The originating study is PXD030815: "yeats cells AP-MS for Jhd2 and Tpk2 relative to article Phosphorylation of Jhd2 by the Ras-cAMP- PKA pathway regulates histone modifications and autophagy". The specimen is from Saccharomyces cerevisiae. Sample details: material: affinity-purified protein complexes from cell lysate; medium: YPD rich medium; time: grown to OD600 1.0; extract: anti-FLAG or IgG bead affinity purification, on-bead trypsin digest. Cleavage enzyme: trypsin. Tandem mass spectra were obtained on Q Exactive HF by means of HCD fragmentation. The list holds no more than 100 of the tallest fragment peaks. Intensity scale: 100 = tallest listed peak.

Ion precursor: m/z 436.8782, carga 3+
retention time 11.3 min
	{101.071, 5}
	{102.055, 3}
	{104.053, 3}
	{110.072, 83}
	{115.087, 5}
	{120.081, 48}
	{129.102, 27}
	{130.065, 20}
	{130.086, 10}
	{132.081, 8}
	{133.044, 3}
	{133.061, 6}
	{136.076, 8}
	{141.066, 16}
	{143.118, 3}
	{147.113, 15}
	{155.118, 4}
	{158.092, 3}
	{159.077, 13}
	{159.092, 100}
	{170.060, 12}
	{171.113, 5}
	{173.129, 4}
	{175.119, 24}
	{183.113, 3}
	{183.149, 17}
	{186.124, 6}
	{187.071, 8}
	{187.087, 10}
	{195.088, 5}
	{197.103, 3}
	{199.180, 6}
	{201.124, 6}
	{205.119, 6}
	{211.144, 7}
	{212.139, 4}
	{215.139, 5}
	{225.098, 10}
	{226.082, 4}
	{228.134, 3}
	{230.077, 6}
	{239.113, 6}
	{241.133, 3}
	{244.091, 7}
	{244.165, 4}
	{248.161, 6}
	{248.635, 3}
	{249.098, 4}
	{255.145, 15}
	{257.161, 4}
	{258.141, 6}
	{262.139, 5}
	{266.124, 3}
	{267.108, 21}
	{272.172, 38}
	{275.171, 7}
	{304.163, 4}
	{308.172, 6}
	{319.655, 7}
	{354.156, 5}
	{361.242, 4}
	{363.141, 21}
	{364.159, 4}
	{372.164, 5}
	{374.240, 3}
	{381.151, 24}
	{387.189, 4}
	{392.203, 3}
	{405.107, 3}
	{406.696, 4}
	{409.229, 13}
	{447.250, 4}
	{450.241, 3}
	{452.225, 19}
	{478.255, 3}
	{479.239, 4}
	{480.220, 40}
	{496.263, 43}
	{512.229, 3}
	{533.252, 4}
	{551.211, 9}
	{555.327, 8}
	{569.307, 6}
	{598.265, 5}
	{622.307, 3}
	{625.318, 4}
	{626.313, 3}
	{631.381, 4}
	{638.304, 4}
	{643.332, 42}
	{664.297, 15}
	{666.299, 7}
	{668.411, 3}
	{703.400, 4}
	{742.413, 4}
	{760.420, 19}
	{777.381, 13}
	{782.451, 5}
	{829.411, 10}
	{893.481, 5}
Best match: HENVWFSHPR, high, 99%
Modifications: none
Calculated mass: 1307.6160 Da
Explained intensity: 59%
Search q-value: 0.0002
Peptide ends: one end was not made by the enzyme
Assignments:
102.055 Imm-E
110.072 Imm-H
120.081 Imm-F
158.092 y1-NH3
159.092 Imm-W
175.119 y1
197.103 int SH-CO
205.119 y3++
225.098 int SH
226.082 int EN-H2O
239.113 a2
244.091 int EN
248.635 y4++
249.098 b2-H2O
255.145 y2-NH3
267.108 b2
272.172 y2
354.156 int FSH-H2O
363.141 b3-H2O
372.164 int FSH
381.151 b3
392.203 y3-NH3
406.696 y6-NH3++
409.229 y3
452.225 a4
478.255 y4-H2O
479.239 y4-NH3
480.220 b4
496.263 y4
625.318 y5-H2O
638.304 a5
643.332 y5
666.299 b5
829.411 y6